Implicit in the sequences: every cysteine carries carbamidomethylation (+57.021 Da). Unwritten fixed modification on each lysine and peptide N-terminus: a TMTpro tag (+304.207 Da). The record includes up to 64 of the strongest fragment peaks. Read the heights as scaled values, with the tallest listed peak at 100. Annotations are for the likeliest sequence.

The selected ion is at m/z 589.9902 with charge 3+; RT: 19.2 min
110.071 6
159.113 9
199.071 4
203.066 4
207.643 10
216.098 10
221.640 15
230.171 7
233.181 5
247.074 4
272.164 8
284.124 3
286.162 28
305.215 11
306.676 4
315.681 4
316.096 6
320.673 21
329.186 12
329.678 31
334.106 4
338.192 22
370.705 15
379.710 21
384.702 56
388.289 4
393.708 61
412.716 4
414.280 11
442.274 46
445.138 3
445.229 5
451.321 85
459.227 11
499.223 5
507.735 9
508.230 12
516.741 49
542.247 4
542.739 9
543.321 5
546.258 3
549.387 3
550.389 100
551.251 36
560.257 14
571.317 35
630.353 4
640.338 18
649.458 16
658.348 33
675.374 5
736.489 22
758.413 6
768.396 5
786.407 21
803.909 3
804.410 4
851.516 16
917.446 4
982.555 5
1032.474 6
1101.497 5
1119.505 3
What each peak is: 451.321 [y_1], 550.389 [y_2], 649.458 [y_3], 736.489 [y_4], 851.516 [y_5], 982.555 [y_6], 442.274 [b_1], 221.640 [b_1^2+], 571.317 [b_2], 286.162 [b_2^2+], 658.348 [b_3], 329.678 [b_3^2+], 786.407 [b_4], 393.708 [b_4^2+], 917.446 [b_5], 459.227 [b_5^2+], 1032.474 [b_6], 516.741 [b_6^2+], 1119.505 [b_7], 560.257 [b_7^2+], 640.338 [b_3-18], 320.673 [b_3-18^2+], 768.396 [b_4-18], 384.702 [b_4-18^2+], 507.735 [b_6-18^2+], 508.230 [b_6-17^2+], 1101.497 [b_7-18], 551.251 [b_7-18^2+], 414.280 [a_1], 543.321 [a_2], 630.353 [a_3], 758.413 [a_4], 203.066 [DS internal], 216.098 [SQ internal], 247.074 [MD internal], 316.096 [MDS-18 internal], 334.106 [MDS internal], 110.071 [imm. H], 305.215 [whole tag]
Rank 1: HESQMDSVVK
How sure: firm
Mods: only the fixed ones
Molecular formula: C63[13C]14H128N16[15N]4O24S
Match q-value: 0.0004
From protein: Receptor expression-enhancing protein 5 (REEP5, Q00765)
Stretches of unproven order: none

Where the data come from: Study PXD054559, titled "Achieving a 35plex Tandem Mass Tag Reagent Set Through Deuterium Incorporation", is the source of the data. This one is from Homo sapiens. Recorded for this sample: material: cells. Protein cleavage by trypsin. Fragmentation method: HCD.